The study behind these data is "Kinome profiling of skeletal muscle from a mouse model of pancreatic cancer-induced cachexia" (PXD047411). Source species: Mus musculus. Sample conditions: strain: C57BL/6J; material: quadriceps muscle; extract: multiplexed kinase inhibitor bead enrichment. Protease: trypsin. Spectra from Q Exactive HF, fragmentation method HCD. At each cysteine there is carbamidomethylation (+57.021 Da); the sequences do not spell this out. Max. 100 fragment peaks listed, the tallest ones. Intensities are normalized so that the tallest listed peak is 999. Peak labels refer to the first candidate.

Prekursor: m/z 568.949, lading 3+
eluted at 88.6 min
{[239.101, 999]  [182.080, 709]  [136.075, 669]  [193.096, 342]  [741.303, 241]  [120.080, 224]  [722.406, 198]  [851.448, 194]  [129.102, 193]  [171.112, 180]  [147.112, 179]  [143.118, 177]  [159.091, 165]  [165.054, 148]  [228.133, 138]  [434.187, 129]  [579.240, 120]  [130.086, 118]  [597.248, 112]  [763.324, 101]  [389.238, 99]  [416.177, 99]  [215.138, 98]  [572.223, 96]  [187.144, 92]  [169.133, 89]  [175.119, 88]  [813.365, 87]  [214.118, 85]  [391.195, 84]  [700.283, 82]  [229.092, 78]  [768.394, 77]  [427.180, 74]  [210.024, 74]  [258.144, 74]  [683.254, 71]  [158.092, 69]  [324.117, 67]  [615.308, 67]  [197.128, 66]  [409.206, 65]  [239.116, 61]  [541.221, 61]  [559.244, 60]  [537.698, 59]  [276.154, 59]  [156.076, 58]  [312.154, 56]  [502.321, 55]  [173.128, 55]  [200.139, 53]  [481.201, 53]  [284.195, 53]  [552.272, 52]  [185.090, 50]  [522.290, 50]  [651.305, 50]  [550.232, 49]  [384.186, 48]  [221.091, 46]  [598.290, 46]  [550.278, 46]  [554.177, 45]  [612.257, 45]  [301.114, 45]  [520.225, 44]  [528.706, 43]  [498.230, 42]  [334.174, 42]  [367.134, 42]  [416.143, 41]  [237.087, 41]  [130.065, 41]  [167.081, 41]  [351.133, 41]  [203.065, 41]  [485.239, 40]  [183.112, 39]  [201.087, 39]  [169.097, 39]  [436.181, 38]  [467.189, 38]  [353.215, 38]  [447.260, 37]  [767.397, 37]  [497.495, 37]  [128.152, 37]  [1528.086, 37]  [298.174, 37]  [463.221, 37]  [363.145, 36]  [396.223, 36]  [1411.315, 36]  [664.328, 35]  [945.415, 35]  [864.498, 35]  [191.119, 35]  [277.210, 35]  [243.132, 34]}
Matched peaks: 136.075 = immonium Y, 741.303 = b8, 722.406 = y6, 851.448 = y7, 129.102 = y1-H2O, 147.112 = y1, 130.086 = y1-NH3, 389.238 = y3, 169.133 = a2, 427.180 = b4, 258.144 = y2-H2O, 197.128 = b2, 541.221 = b6, 276.154 = y2, 312.154 = b3, 502.321 = y4, 612.257 = b7, 301.114 = DGGA internal, 334.174 = GYI internal, 447.260 = GYIL internal
Rank 1: PVDDGGAEIEGYILEK
Certainty: confident
Molecular formula: C75H117N17O28
Calculated mass: 1703.8254 Da
Backbone bonds with an ion: 12 of 15
Organism: Mus musculus
Measured neutral mass: 1703.825 Da
Residues the ladder does not order: P1-V2, G11-Y12